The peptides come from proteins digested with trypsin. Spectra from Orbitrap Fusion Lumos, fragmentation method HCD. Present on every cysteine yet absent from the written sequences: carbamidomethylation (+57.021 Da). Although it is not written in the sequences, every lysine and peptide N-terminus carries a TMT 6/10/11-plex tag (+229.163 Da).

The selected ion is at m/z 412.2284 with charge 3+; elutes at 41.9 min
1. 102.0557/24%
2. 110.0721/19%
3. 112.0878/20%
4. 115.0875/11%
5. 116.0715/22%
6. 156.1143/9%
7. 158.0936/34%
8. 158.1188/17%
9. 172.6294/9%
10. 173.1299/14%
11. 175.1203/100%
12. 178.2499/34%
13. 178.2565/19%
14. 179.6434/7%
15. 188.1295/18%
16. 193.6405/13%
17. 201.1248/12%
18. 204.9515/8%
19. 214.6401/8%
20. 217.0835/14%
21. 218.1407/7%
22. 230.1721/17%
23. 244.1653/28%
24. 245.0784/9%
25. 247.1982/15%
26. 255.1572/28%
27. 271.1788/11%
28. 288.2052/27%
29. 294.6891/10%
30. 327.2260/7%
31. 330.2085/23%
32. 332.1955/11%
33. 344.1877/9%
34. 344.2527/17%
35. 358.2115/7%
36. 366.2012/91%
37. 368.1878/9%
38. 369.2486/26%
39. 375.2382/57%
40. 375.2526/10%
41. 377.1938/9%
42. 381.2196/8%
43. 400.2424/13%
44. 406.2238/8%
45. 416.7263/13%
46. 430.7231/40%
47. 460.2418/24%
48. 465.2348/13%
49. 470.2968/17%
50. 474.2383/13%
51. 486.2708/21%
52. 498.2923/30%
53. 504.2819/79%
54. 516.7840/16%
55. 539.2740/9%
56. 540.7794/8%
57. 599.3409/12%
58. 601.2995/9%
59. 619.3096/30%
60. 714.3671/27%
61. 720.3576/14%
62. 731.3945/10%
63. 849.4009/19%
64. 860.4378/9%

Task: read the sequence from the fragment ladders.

The precursor, m/z 412.2284 with charge state 3+, has neutral mass 1233.663 Da.

In the y series, reading runs from the C-terminus and begins at water plus a proton (19.018):
y1 175.1203: +156.1025 = R
y2 288.2052: +113.0849 = L/I
y3 375.2382: +87.0330 = S
y4 504.2819: +129.0437 = E
y5 619.3096: +115.0277 = D
y6 720.3576: +101.0480 = T
y7 849.4009: +129.0433 = E
Gap between the last y ion and the whole peptide (MH+): 385.27 = R with the terminal +229.16

b series, read from the N-terminus, starting from a proton (1.007):
b 731.3945: +730.3872 = a stretch that the mass alone does not identify
b 860.4378: +129.0433 = E
From: last b ion; to: whole peptide (MH+ - H2O); difference: 356.22 = a stretch that the mass alone does not identify

The match is RETDESLR (calculated mass 1233.652 Da). Caveat: nothing in these steps tells L from I.

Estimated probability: 99%
Marked peaks: 102.0557: immonium E, 112.0878: immonium R-NH3, 158.0936: y1-NH3, 173.1299: int SL-CO, 175.1203: y1, 193.6405: b1++, 201.1248: int SL, 217.0835: int TD, 230.1721: whole tag, 245.0784: int DE, 271.1788: y2-NH3, 288.2052: y2, 358.2115: y3-NH3, 366.2012: b4++, 375.2382: y3, 406.2238: p-H2O+++, 430.7231: b5++, 465.2348: b6-H2O++, 474.2383: b6++, 486.2708: y4-H2O, 498.2923: b2-NH3, 504.2819: y4, 599.3409: b3-NH3, 601.2995: y5-H2O, 619.3096: y5, 714.3671: b4-NH3, 720.3576: y6, 731.3945: b4, 849.4009: y7, 860.4378: b5